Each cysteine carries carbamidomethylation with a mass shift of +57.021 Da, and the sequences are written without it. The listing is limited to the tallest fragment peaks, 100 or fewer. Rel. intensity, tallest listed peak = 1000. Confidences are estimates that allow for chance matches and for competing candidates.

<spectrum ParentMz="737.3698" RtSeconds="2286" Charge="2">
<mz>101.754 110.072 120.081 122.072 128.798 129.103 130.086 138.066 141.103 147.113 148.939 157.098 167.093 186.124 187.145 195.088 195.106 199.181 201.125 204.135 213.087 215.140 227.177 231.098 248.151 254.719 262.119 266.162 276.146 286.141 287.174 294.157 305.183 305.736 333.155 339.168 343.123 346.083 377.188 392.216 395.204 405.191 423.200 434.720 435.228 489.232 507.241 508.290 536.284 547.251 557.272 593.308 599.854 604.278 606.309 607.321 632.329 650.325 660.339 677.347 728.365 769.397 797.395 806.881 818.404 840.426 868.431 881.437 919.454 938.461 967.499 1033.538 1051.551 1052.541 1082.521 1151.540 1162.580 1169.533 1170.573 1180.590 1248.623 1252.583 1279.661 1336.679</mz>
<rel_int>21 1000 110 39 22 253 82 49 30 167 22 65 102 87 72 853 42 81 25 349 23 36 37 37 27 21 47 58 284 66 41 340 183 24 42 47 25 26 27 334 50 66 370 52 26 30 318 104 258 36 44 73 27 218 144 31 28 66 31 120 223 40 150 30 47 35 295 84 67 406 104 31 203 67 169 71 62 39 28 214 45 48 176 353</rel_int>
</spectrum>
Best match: HGVEIGGFAVDSTGK
Confidence: very strong
Calculated monoisotopic mass: 1472.7260 Da
Explained intensity: 85%
Backbone bonds with an ion: 14 of 14
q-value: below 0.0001
Protein: Semialdehyde dehydrogenase NAD-binding domain-containing protein (FUG_LOCUS89257, A0A2H3H9Z3)
Location: 339-353
Neutral mass: 1472.725 Da
Stretches of unproven order: none
Peak annotations:
  147.113 y1
  204.135 y2
  305.183 y3
  392.216 y4
  507.241 y5
  606.309 y6
  677.347 y7
  881.437 y9
  938.461 y10
  1051.551 y11
  1180.590 y12
  1279.661 y13
  1336.679 y14
  195.088 b2
  294.157 b3
  423.200 b4
  536.284 b5
  593.308 b6
  650.325 b7
  797.395 b8
  868.431 b9
  434.720 b9 2+
  967.499 b10
  1082.521 b11
  129.103 y1-H2O
  130.086 y1-NH3
  186.124 y2-H2O
  287.174 y3-H2O
  489.232 y5-H2O
  1033.538 y11-H2O
  1162.580 y12-H2O
  276.146 b3-H2O
  405.191 b4-H2O
  1151.540 b12-H2O
  1252.583 b13-H2O
  167.093 a2
  266.162 a3
  395.204 a4
  508.290 a5
  769.397 a8
  728.365 parent-H2O 2+
  157.098 int. GV
  262.119 int. GGF
  286.141 int. GVE
  333.155 int. GGFA
  110.072 Imm-H
  120.081 Imm-F

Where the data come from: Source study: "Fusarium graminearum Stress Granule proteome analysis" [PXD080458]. Sample species: Fusarium graminearum. Experimental condition: extract: stress granule-enriched fraction. The digest was prepared with trypsin. Data acquired on Q Exactive.